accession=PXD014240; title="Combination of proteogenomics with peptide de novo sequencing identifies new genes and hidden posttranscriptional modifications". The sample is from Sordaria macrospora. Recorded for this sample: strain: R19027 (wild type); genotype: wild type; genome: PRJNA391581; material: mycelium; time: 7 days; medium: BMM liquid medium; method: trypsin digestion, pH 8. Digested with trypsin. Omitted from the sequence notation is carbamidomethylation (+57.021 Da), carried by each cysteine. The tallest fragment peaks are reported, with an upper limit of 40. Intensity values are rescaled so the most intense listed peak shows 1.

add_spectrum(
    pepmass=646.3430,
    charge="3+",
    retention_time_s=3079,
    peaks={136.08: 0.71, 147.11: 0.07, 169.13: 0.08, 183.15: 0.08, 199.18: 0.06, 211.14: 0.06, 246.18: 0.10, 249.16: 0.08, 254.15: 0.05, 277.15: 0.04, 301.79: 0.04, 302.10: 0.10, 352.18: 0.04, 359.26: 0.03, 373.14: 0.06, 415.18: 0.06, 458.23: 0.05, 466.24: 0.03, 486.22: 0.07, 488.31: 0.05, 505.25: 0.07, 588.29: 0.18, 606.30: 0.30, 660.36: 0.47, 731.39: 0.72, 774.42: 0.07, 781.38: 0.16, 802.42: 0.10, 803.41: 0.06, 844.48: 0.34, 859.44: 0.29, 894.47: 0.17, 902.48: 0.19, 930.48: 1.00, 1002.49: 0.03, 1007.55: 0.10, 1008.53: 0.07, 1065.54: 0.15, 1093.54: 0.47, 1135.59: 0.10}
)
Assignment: RGQYTPVGAYLAGDEIVK (99%)
Mods: none | Calculated monoisotopic mass: 1936.0054 Da | Precursor error: +0.9 ppm | Bond coverage: 13 of 17 | Species: Sordaria macrospora | Order not fixed by the main ion series: R1-Y4, G13-D14
Peak identities:
| m/z | ion |
|---|---|
| 136.08 | Imm-Y |
| 147.11 | y1 |
| 246.18 | y2 |
| 249.16 | int. YL-CO |
| 254.15 | int. PVG |
| 277.15 | int. YL |
| 302.10 | int. GDE |
| 352.18 | b6++ |
| 359.26 | y3 |
| 373.14 | int. AGDE |
| 415.18 | int. GDEI |
| 488.31 | y4 |
| 505.25 | b4 |
| 588.29 | b5-H2O |
| 606.30 | b5 |
| 660.36 | y6 |
| 731.39 | y7 |
| 774.42 | a7 |
| 802.42 | b7 |
| 844.48 | y8 |
| 859.44 | b8 |
| 902.48 | a9 |
| 930.48 | b9 |
| 1007.55 | y9 |
| 1065.54 | a10 |
| 1093.54 | b10 |
| 1135.59 | y11 |